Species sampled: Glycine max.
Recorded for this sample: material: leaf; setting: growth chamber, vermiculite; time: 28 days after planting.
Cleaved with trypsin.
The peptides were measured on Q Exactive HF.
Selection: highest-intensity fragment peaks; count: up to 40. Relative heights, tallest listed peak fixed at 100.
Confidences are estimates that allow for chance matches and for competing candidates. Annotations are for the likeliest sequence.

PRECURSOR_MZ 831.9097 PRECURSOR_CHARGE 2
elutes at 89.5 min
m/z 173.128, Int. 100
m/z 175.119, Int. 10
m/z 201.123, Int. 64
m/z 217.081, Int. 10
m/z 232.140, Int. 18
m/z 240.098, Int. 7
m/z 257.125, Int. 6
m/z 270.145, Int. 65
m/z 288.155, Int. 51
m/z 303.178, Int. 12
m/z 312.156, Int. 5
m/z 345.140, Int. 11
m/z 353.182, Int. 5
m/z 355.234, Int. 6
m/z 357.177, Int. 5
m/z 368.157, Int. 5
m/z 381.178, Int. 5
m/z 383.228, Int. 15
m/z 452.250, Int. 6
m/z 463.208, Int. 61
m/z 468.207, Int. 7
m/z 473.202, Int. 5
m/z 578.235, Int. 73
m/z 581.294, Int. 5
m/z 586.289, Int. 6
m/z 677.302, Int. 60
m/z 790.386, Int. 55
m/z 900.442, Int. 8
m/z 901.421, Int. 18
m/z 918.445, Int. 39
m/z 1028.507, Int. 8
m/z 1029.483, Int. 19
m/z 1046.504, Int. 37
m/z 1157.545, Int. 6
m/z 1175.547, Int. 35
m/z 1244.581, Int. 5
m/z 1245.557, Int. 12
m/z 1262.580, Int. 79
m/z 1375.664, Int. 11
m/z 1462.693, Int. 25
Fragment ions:
175.119: y1 +R
232.140: y2 +G
303.178: y3 +A
463.208: y4 +C(cam)
578.235: y5 +D
677.302: y6 +V
790.386: y7 +L
918.445: y8 +Q
1046.504: y9 +Q
1175.547: y10 +E
1262.580: y11 +S
1375.664: y12 +L
1462.693: y13 +S
201.123: b2 +SI
288.155: b3 +S
900.442: y8-H2O
901.421: y8-NH3
1029.483: y9-NH3
1157.545: y10-H2O
1245.557: y11-NH3
270.145: b3-H2O
383.228: b4-H2O
173.128: a2
217.081: int SE
257.125: int QQ
345.140: int SEQ
473.202: int SEQQ
Top candidate: SISLSEQQLVDC(cam)AGR 99%
Modifications: carbamidomethylation on C12
Elemental formula: C67H115N21O26S
Calculated monoisotopic mass: 1661.8043 Da
Mass error: +0.3 ppm
Intensity explained: 92%
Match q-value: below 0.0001
Neutral mass: 1661.805 Da
Stretches of unproven order: S1-I2